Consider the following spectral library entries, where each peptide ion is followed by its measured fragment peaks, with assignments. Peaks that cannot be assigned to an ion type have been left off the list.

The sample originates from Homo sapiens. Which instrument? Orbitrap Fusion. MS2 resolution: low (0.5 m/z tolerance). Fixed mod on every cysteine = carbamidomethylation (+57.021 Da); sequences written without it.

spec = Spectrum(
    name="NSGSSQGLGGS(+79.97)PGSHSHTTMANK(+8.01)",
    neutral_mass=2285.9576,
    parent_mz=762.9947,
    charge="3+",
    ions=[(174.0, 27, "a2"), (202.0, 60, "b2"), (269.1, 43, "y2"), (340.2, 21, "y3"), (572.3, 23, "y5"), (638.4, 100, "y12²⁺"), (673.4, 33, "y6"), (701.5, 32, "y14-H3PO4²⁺"), (714.2, 26, "b8-NH3"), (739.4, 41, "b16²⁺"), (757.0, 23, "precursor-H2O³⁺"), (758.8, 32, "b17-H3PO4²⁺"), (778.7, 24, "y15²⁺"), (786.5, 34, "y16-H3PO4²⁺"), (815.0, 96, "y17-H3PO4²⁺"), (897.5, 32, "y8"), (922.6, 30, "y19-H3PO4²⁺"), (974.5, 32, "b20²⁺"), (994.6, 26, "y21-H3PO4²⁺"), (1034.4, 25, "y9"), (1275.5, 36, "y12")]
)
Reliability: almost certain, 99%